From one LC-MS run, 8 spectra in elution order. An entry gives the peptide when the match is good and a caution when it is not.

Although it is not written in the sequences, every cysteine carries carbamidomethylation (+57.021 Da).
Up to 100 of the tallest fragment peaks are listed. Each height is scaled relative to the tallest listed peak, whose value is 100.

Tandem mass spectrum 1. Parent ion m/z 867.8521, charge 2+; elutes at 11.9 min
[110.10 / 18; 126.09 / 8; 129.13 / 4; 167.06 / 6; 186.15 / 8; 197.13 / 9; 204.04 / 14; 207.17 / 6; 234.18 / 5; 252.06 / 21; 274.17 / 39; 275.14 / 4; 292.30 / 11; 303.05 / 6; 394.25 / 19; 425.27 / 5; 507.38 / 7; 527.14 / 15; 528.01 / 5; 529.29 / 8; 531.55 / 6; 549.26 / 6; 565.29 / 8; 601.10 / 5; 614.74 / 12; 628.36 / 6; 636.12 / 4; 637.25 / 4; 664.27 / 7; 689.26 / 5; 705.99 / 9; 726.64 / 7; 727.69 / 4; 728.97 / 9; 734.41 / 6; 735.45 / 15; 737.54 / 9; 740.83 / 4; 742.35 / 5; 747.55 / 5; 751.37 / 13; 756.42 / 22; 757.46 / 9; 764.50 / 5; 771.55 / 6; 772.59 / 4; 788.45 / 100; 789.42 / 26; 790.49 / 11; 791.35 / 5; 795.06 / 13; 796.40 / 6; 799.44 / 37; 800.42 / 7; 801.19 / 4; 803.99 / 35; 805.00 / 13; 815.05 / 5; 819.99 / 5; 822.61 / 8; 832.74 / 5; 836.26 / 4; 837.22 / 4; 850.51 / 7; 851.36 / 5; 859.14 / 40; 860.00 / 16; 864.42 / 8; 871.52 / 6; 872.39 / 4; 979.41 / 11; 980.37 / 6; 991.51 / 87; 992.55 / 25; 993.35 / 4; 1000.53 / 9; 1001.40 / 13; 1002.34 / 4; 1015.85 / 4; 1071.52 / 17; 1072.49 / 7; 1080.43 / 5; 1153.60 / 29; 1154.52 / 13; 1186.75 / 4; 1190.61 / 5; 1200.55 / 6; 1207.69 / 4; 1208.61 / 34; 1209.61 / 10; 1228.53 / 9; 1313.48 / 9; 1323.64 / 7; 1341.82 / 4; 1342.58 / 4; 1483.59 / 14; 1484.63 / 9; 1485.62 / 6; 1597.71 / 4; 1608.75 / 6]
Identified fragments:
- 129.13: y1-H2O
- 252.06: b2
- 394.25: y3
- 507.38: y4
- 527.14: b4
- 528.01: b4 M+1
- 565.29: b10++
- 614.74: b11++
- 664.27: b5
- 734.41: y7
- 735.45: b6
- 751.37: b13++
- 795.06: b14++
- 799.44: y14++
- 859.14: precursor-H2O++
- 864.42: b7
- 871.52: y8
- 872.39: y8 M+1
- 1000.53: y9
- 1001.40: b8
- 1002.34: b8 M+1
- 1071.52: y10
- 1190.61: y11-H2O
- 1200.55: a11
- 1208.61: y11
- 1209.61: y11 M+1
- 1228.53: b11
- 1483.59: y13 or b13-H2O
- 1597.71: y14
Potential peptides:
* HNCDHAEDAGVICSK, carrying a sodium ion in place of a proton (+21.982 Da) at an undetermined site (0.90)

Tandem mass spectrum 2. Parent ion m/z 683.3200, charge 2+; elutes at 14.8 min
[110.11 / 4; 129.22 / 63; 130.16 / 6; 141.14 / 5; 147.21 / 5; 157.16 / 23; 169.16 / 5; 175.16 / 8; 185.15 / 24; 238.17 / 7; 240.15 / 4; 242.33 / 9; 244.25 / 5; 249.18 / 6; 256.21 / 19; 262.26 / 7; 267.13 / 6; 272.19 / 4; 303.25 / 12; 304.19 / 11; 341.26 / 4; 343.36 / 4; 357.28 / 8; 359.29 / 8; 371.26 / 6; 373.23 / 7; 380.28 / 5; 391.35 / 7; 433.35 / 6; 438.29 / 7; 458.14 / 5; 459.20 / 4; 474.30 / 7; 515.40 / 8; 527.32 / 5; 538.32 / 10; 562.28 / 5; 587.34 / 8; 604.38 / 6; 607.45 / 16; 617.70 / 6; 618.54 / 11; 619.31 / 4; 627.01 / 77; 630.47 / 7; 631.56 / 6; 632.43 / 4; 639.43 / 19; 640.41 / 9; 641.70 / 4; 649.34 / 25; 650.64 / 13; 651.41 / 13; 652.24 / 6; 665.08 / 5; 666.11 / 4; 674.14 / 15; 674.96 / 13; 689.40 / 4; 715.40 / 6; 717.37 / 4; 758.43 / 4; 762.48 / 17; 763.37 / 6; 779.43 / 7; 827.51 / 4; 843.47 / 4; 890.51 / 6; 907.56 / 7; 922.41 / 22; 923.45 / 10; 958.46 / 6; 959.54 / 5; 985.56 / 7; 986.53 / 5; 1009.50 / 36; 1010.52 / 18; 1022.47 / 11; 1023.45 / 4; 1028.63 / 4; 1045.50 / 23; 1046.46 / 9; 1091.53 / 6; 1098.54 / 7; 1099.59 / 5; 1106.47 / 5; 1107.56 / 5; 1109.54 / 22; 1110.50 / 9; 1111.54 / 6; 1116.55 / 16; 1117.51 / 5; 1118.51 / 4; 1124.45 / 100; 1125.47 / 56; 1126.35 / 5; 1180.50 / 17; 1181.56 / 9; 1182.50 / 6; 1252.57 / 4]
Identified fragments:
- 157.16: y1-H2O
- 175.16: y1
- 242.33: b2
- 304.19: y2
- 357.28: b3
- 359.29: b6++
- 433.35: y3
- 562.28: y4
- 587.34: b5-NH3 or b10-H2O++
- 604.38: b5
- 627.01: y10++
- 649.34: y5
- 689.40: a6
- 717.37: b6
- 762.48: y6
- 763.37: y6 M+1
- 922.41: y7
- 923.45: y7 M+1
- 1009.50: y8
- 1010.52: y8 M+1
- 1045.50: b9-NH3
- 1046.46: b9-NH3 M+1
- 1106.47: y9-H2O
- 1124.45: y9
- 1125.47: y9 M+1
- 1252.57: y10
Potential peptides:
* LKN[Deamidated]SCISEEER (0.99)
Calculated monoisotopic mass: 1364.6242 Da

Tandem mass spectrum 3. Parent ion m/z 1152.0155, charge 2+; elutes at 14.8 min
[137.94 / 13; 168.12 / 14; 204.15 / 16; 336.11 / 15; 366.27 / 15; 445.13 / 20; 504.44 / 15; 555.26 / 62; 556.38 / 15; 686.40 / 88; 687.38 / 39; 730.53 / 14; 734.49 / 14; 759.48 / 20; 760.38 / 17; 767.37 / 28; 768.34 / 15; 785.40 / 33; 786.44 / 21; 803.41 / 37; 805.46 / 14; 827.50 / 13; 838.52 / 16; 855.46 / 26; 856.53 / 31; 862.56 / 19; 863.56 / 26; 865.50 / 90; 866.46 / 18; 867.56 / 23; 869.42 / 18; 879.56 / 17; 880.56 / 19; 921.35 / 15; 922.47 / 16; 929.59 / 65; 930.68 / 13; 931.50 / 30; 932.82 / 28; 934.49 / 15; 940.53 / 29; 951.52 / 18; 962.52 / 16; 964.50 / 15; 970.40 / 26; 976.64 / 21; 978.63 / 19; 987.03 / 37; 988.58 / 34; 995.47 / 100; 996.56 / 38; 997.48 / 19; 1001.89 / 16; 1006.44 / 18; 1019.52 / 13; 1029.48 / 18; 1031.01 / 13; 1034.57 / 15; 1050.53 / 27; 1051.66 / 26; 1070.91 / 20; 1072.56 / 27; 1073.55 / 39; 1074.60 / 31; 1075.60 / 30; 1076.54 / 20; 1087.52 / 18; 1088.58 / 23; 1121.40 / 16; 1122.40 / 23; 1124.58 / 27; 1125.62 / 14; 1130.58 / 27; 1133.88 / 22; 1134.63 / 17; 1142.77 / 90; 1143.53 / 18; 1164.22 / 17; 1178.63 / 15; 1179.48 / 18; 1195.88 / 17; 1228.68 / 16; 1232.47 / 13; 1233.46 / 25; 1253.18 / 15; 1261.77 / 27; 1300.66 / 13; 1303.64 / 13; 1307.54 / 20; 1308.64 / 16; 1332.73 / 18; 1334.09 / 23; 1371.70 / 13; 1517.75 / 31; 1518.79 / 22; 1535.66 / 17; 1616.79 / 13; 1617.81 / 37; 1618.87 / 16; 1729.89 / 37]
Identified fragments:
- 445.13: b4
- 555.26: y5
- 759.48: y14++ or b14-H2O++
- 767.37: y7 or b7-H2O
- 785.40: b7
- 786.44: b7 M+1
- 865.50: y16++
- 929.59: y17++
- 970.40: b9
- 987.03: y18++
- 995.47: y9
- 996.56: y9 M+1
- 1124.58: y10
- 1125.62: y10 M+1
- 1142.77: precursor-H2O++
- 1178.63: b11
- 1261.77: y11
- 1307.54: b12
- 1308.64: b12 M+1
- 1332.73: y12
- 1517.75: y14
- 1518.79: y14 M+1
- 1535.66: b14
- 1729.89: y16
Potential peptides:
* AEEDKPDGQAHEPMPDSHVGR with an M+1 precursor (0.99)
Calculated monoisotopic mass: 2301.0080 Da

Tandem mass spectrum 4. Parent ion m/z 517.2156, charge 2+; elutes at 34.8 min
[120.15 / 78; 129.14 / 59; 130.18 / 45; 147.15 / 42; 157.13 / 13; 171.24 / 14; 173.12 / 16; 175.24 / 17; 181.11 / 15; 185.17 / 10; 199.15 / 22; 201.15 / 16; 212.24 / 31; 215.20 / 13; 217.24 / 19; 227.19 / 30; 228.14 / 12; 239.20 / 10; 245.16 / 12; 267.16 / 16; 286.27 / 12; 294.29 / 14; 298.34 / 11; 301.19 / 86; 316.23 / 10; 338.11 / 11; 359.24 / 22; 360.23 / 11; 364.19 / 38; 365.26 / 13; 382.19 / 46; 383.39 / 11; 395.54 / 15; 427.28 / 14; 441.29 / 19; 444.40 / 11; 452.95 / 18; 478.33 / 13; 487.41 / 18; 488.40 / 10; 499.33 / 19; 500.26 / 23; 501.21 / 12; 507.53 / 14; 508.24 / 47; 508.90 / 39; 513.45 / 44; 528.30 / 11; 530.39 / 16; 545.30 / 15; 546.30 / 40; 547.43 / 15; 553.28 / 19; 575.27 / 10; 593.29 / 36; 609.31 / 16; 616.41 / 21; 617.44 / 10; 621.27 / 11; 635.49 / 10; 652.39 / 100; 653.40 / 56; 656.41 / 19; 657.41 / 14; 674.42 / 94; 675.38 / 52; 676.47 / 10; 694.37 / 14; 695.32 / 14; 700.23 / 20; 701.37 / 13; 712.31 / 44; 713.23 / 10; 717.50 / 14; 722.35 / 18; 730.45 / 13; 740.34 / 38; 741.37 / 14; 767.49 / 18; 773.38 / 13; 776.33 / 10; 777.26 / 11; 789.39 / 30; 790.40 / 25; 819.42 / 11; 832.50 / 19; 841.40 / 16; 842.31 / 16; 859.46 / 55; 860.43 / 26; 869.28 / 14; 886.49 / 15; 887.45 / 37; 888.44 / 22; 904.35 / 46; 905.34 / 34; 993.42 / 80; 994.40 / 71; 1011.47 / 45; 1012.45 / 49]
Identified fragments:
- 120.15: imm(F)
- 129.14: y1-H2O
- 147.15: y1
- 217.24: a2
- 227.19: b2-H2O
- 245.16: b2
- 294.29: y2
- 364.19: b3-H2O
- 365.26: b3-H2O M+1
- 382.19: b3
- 441.29: y3
- 452.95: y7++
- 508.24: precursor-H2O++
- 575.27: b5-H2O
- 593.29: b5
- 652.39: y5
- 653.40: y5 M+1
- 722.35: b6-H2O
- 740.34: b6
- 741.37: b6 M+1
- 789.39: y6
- 886.49: y7-H2O
- 887.45: b7
- 888.44: b7 M+1
- 904.35: y7
- 905.34: y7 M+1
Potential peptides:
* EDDPNFFK, carrying a sodium ion in place of a proton (+21.982 Da) at an undetermined site (0.90)

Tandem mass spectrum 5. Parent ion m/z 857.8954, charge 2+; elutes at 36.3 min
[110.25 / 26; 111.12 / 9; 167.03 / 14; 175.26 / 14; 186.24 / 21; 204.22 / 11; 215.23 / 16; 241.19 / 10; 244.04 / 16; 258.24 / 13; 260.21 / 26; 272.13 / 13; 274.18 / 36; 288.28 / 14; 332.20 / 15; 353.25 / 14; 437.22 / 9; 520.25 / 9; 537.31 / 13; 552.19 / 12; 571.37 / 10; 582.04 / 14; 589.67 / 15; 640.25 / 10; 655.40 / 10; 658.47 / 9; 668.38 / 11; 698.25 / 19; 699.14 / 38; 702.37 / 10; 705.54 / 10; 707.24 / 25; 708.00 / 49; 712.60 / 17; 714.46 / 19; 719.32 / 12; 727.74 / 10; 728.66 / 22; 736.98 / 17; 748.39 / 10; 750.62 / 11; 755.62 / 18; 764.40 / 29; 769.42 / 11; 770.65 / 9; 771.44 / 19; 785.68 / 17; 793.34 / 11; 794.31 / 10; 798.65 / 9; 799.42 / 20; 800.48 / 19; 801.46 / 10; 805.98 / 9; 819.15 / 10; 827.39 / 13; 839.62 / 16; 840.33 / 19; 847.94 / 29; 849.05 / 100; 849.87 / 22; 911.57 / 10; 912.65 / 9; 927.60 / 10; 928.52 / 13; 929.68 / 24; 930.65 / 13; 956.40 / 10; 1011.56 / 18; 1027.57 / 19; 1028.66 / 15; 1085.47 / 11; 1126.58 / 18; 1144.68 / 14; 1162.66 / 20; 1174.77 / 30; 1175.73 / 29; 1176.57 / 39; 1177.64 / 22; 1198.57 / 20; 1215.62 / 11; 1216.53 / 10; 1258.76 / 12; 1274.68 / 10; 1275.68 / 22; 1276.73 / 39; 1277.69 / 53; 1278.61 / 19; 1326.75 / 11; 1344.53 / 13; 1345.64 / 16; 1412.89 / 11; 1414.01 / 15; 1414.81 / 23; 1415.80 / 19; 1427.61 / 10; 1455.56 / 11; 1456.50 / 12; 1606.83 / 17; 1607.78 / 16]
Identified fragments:
- 215.23: a2
- 260.21: y2
- 353.25: b3-H2O
- 571.37: y5-H2O
- 736.98: y12++
- 793.34: y13++
- 849.05: precursor-H2O++
- 1011.56: b8
- 1126.58: b9
- 1198.57: y10-NH3
- 1215.62: y10
- 1216.53: y10 M+1
- 1344.53: y11
- 1455.56: b12
- 1456.50: b12 M+1
Potential peptides:
* ELQEMDKDDESLIK with a sodium ion in place of a proton (+21.982 Da); the site is not settled (0.90)

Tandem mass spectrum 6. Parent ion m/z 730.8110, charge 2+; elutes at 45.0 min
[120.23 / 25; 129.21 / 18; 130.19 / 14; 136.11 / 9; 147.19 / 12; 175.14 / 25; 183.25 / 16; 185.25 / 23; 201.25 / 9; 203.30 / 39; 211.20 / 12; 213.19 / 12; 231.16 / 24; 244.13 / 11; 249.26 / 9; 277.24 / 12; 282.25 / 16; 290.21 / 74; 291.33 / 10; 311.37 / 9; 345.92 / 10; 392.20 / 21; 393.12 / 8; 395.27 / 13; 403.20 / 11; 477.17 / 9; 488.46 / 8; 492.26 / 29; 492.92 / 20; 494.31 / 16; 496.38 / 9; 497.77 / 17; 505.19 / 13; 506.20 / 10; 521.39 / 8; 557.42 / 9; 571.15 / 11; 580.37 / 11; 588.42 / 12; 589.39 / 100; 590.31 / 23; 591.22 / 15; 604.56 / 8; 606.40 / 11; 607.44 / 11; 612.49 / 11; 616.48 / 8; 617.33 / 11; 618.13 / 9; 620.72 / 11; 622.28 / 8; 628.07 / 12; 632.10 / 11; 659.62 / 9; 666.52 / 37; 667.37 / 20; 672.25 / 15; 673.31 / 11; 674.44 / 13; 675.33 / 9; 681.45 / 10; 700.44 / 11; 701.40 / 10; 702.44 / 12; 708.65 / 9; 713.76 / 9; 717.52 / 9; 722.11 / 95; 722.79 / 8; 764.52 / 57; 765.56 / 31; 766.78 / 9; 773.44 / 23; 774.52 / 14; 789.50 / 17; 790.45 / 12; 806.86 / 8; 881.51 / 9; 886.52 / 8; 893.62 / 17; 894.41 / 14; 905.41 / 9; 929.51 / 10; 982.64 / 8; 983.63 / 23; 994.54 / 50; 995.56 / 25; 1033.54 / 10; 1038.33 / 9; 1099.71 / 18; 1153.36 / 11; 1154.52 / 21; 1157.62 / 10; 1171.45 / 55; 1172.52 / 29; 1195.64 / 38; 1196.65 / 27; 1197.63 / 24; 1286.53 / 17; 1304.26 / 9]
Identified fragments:
- 120.23: imm(F)
- 175.14: y1
- 249.26: a2
- 277.24: b2
- 290.21: y2
- 395.27: y7++
- 666.52: y11++
- 672.25: b5
- 722.11: precursor-H2O++
- 789.50: y7
- 886.52: b7 or y8-H2O
- 1033.54: y9
- 1171.45: b10
- 1172.52: b10 M+1
- 1286.53: b11
Potential peptides:
* EFEEDLTGIDDR plus a sodium ion in place of a proton (+21.982 Da), site not determined (0.90)

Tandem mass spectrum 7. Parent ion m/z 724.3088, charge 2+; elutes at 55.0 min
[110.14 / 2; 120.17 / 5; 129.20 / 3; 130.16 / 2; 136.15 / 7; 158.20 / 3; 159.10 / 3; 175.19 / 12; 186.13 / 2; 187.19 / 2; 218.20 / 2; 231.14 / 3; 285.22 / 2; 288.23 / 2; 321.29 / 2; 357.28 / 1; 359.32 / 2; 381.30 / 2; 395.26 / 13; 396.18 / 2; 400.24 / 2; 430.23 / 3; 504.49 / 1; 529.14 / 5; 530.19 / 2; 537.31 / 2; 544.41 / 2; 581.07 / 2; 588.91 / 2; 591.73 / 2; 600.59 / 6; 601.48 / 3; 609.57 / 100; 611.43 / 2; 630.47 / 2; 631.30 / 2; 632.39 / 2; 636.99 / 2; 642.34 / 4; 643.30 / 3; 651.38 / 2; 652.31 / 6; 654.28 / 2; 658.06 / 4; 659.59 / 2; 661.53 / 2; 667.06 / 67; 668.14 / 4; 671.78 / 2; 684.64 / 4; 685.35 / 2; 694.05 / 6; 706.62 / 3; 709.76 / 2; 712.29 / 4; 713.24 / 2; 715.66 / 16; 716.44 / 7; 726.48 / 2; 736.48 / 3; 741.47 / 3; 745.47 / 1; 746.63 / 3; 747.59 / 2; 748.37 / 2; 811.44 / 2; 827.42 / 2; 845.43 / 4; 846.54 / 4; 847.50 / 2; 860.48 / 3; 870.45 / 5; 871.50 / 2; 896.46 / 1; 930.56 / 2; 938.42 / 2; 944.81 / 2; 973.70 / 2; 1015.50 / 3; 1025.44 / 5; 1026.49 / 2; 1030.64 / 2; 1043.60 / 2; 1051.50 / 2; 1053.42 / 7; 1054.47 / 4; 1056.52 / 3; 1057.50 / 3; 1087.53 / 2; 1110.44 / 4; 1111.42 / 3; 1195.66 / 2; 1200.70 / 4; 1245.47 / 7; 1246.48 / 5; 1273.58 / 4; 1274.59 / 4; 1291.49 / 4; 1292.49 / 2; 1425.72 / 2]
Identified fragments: no ion series assigned
Potential peptides: unassigned

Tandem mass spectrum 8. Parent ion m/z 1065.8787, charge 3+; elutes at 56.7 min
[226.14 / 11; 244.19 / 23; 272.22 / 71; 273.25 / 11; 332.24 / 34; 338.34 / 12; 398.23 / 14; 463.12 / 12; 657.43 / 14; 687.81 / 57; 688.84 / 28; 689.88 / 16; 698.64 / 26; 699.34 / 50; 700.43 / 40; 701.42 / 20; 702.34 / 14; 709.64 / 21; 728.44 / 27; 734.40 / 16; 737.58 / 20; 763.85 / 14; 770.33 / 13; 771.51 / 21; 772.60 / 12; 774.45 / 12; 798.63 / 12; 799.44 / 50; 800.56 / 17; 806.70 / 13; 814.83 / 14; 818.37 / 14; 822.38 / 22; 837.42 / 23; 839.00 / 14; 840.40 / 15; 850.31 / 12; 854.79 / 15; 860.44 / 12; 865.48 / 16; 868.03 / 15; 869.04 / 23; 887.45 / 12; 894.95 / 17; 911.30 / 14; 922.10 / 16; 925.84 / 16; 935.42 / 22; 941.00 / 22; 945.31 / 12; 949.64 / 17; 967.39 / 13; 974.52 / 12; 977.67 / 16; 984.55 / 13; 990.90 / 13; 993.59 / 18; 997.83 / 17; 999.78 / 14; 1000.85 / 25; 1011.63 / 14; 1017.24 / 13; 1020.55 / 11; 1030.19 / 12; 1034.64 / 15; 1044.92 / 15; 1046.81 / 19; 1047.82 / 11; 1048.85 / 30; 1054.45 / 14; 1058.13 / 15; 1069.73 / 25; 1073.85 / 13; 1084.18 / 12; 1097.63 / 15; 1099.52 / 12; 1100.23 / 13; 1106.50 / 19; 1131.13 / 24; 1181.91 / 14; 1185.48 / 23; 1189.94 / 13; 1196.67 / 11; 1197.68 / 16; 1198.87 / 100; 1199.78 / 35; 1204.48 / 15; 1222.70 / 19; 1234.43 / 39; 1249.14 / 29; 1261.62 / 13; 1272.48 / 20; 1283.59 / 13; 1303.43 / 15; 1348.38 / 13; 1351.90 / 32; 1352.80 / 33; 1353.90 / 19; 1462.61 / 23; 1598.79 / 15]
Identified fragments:
- 226.14: y2-H2O
- 244.19: y2
- 332.24: b3
- 398.23: y4-H2O
- 463.12: b4
- 699.34: y7
- 728.44: b6
- 798.63: y8
- 799.44: b7
- 800.56: b7 M+1
- 869.04: y24+++
- 935.42: y9
- 967.39: b9
- 1048.85: y10
- 1185.48: y11
- 1196.67: b11
- 1198.87: y22++
- 1234.43: y23++
- 1352.80: b24-H2O++
Potential peptides:
* AFLMQHAPANDYLVTSHIHLHVPEGATPK with an M+1 precursor (0.75)
* AFLMQHAPAN[Deamidated]DYLVTSHIHLHVPEGATPK (0.10)
The extra dalton could be deamidation or an isotope peak.

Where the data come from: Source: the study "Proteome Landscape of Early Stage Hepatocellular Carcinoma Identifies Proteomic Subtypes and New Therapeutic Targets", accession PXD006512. This sample is of Homo sapiens origin. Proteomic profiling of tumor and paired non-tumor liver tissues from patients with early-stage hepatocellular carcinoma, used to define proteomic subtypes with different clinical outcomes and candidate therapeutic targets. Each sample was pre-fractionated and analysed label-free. Digest: trypsin. Instrument: Orbitrap Fusion; fragmentation: HCD. The fragment scans are low resolution (about ±0.5 m/z).